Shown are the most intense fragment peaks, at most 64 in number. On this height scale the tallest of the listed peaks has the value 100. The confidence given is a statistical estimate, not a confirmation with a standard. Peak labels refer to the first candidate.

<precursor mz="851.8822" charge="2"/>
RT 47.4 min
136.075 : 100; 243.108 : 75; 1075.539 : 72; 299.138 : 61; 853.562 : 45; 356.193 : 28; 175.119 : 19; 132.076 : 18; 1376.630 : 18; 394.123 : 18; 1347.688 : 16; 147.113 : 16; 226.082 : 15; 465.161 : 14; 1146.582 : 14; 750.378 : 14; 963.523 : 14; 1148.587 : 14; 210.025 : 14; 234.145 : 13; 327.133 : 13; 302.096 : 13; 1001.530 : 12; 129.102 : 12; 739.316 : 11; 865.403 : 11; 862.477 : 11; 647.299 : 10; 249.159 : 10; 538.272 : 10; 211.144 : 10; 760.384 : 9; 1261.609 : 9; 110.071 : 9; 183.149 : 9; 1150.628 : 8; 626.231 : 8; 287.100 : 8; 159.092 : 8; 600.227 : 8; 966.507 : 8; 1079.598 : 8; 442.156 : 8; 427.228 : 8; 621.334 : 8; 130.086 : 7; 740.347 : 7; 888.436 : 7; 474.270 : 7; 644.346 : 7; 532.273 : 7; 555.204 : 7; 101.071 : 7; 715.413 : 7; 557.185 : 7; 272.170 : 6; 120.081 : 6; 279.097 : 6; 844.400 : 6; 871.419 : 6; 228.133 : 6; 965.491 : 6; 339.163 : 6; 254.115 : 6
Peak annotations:
m/z 120.081: immonium F
m/z 136.075: immonium Y
m/z 175.119: y1
m/z 299.138: a2
m/z 302.096: internal-DDA
m/z 327.133: b2
m/z 394.123: internal-YDD
m/z 442.156: b3
m/z 465.161: internal-YDDA
m/z 474.270: y4
m/z 538.272: y9^2
m/z 557.185: b4
m/z 621.334: y5
m/z 750.378: y6
m/z 865.403: y7
m/z 1075.539: y9
m/z 1146.582: y10
m/z 1261.609: y11
m/z 1376.630: y12
Sequence: YYDDAPLDEFGLER
Confidence in the match: toss-up
Competing matches: YYDDAPIDEFGLER - toss-up
I/L variants: identical fragment masses.
Measured neutral mass: 1701.750 Da

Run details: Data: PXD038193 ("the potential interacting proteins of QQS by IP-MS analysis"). Taxonomy: Arabidopsis thaliana. Proteolysis: trypsin. Fragmentation by HCD; spectra measured on LTQ.